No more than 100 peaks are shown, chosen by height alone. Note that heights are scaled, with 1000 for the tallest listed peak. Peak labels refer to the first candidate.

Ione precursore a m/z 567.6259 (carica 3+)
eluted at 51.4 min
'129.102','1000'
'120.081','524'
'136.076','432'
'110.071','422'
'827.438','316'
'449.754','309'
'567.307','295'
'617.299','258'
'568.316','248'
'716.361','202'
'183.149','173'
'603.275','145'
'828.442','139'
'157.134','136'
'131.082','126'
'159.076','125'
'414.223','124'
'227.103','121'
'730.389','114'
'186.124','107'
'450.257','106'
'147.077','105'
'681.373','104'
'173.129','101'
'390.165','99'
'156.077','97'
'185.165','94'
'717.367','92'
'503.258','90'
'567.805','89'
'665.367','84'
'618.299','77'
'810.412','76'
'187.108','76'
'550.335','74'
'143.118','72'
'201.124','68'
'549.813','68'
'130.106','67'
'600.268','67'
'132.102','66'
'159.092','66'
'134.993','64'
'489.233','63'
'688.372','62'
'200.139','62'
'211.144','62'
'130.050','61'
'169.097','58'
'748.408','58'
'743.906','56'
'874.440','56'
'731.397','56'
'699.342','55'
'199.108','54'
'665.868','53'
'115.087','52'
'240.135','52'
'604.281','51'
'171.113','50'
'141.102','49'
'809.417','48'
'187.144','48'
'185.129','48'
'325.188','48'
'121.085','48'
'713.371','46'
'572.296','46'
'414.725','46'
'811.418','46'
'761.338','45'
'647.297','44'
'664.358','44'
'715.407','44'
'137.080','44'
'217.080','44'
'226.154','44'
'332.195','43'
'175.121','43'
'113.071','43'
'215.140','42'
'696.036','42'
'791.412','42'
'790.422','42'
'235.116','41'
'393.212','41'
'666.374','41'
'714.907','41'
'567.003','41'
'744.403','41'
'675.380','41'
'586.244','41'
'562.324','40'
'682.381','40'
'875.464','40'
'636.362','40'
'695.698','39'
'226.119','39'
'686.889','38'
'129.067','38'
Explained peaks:
147.077 y1 +Q
332.195 y3 +GK
503.258 y5 +GN
617.299 y6 +N
730.389 y7 +I
827.438 y8 +P
414.223 y8 2+
159.076 b2 +AS
647.297 b6
761.338 b7 +N
874.440 b8 +L
129.067 y1-H2O
130.050 y1-NH3
600.268 y6-NH3
713.371 y7-NH3
810.412 y8-NH3
131.082 a2
325.188 int NLP
390.165 int PEY
489.233 int PEYV
603.275 int PEYVN
716.361 int PEYVNL
136.076 immonium Y
137.080 immonium Y isotope
414.725 y8 2+ isotope
604.281 int PEYVN isotope
618.299 y6 isotope
717.367 int PEYVNL isotope
731.397 y7 isotope
811.418 y8-NH3 isotope
828.442 y8 isotope
Peptide: ASPEYVNLPINGNGKQ
Confidence: 0.99
Competing matches: nothing close
Modifications: none | Molecular formula: C74H117N21O25 | Calculated mass: 1699.8529 Da | Precursor error: +1.7 ppm | Bond coverage: 9 of 15 | Protein match: Glutathione S-transferase P (GSTP1, P09211) | Protein positions: 195-210 | Species: Homo sapiens | Measured neutral mass: 1699.856 Da | Residues the ladder does not order: A1-S2, P3-V6, G12-N13, G14-K15

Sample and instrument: Organisms in this study: Escherichia coli and Homo sapiens. Sample details: strain: A549; material: cells. The peptides were analyzed without enzymatic digestion. Instrument = Orbitrap Exploris 480; fragmentation = HCD.